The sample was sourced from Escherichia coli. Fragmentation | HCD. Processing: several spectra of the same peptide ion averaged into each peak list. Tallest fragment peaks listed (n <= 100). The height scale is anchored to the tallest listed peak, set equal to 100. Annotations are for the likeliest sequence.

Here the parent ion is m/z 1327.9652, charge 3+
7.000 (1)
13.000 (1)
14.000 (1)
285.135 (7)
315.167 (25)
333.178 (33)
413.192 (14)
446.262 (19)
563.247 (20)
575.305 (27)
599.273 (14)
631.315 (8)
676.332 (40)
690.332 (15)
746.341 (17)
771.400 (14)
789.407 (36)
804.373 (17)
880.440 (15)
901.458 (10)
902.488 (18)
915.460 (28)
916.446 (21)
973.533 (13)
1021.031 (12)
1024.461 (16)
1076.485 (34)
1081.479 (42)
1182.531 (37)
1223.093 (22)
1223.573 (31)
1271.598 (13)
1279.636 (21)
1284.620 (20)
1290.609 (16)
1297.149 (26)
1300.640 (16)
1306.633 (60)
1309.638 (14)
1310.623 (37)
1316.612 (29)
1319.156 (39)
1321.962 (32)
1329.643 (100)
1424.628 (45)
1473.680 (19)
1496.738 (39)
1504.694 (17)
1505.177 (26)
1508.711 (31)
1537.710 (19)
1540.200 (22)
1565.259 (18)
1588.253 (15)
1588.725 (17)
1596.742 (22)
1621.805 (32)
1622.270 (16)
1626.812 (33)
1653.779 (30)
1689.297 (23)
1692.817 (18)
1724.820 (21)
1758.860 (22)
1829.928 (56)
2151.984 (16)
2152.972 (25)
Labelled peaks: y3+ = 333.178 | y4+ = 446.262 | y5+ = 575.305 | y6+ = 690.332 | y7+ = 804.373 | y9+ = 1024.461 | y10+ = 1081.479 | y11+ = 1182.531 | y13+ = 1424.628 | y14+ = 1537.710 | y19+ = 2152.972 | y23++ = 1316.612 | y26++ = 1505.177 | y29++ = 1653.779 | y30++ = 1689.297 | y31++ = 1724.820 | b7+ = 676.332 | b8+ = 789.407 | b9+ = 902.488 | b10+ = 973.533 | b15+ = 1621.805 | b16+ = 1758.860 | b17+ = 1829.928 | b17++ = 915.460 | b22++ = 1223.093 | b23++ = 1279.636 | y3-H2O+ = 315.167 | y28-H2O++ = 1588.253 | y28-NH3++ = 1588.725 | y31-CH4SO++ = 1692.817 | b8-H2O+ = 771.400 | p-CH4SO+++ = 1306.633 | p-H2O+++ = 1321.962
Putative peptide: IGSFEAALLAYVDRDHAPLM[+15.9949]Q[+0.9840]EINQTGGYNDEIEGK
ID confidence: 85%
Also possible: IGSFEAALLAYVDRDHAPLM[+15.9949]QEIN[+0.9840]QTGGYNDEIEGK (prob. 10%)
Positional isomers that this scan does not fully resolve.
Mods: oxidation on M20 and deamidation on Q21
Calculated mass: 3980.8738 Da
Share of listed intensity explained: 55%
Bond coverage: 20 of 35
Protein match: ATP synthase subunit alpha (atpA, P0ABB0)
Location: 464-499
Protein's organism: Escherichia coli
Order taken from the database: I1-E5, Y11-D13, R14-D15, P18-E22, N24-Q25, G28-Y29, E34-K36